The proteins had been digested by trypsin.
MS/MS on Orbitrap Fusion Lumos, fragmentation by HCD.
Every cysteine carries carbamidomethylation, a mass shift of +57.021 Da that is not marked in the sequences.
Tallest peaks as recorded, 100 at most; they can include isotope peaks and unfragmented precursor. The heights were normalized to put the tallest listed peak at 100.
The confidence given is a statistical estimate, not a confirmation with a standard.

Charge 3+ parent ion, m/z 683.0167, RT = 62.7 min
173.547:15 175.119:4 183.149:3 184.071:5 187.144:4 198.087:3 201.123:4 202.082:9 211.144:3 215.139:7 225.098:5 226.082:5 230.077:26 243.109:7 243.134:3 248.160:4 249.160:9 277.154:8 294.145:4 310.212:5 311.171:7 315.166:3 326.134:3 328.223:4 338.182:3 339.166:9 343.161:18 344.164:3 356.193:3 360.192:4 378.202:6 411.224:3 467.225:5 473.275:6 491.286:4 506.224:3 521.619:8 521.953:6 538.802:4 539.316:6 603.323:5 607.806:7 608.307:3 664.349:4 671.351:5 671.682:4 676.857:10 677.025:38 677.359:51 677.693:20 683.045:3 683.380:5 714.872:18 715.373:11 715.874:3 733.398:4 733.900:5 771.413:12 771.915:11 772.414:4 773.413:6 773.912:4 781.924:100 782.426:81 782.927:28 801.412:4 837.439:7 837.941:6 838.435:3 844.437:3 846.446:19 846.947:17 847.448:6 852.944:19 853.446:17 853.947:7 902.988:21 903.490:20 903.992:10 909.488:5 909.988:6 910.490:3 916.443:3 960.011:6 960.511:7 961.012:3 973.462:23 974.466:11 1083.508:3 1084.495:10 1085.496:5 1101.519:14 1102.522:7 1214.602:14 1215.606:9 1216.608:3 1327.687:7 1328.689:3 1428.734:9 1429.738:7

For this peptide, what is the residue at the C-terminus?
Lysine, i.e. K.

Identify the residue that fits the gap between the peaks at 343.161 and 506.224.
Observed difference: 163.063. Matching residue: tyrosine (Y). Residue mass: 163.063.

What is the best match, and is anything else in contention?
NDIYITLLQGDFDKYTK (0.99)

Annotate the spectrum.
b2 at 230.077, y8 at 973.462, y14^2 at 852.944, b3 at 343.161, y12^2 at 714.872, y14^2 M+1 at 853.446, y9 at 1101.519, y10 at 1214.602, y13^2 at 771.413, y13^2 M+1 at 771.915, y8 M+1 at 974.466, y12^2 M+1 at 715.373, y9-NH3 at 1084.495, a2 at 202.082, y10 M+1 at 1215.606, y12 at 1428.734, y10^2 at 607.806, y9 M+1 at 1102.522, y14^2 M+2 at 853.947, y11 at 1327.687, y12 M+1 at 1429.738, int. YIT at 378.202, y15^2 M+1 at 909.988, y4 at 539.316, y9-NH3 M+1 at 1085.496, int. ITL-H2O at 310.212, y15^2 at 909.488, y6 at 801.412, y11^2 at 664.349, int. IYIT at 491.286, y13^2 M+2 at 772.414, int. YIT-H2O at 360.192, int. ITL at 328.223, y2 at 248.160, y12^2 M+2 at 715.874, y7 at 916.443, y3 at 411.224, a3 at 315.166, y11 M+1 at 1328.689, y10^2 M+1 at 608.307, y9-H2O at 1083.508, y10 M+2 at 1216.608, y14-NH3^2 at 844.437, b3 M+1 at 344.164, b3-NH3 at 326.134, y15^2 M+2 at 910.490, b4 at 506.224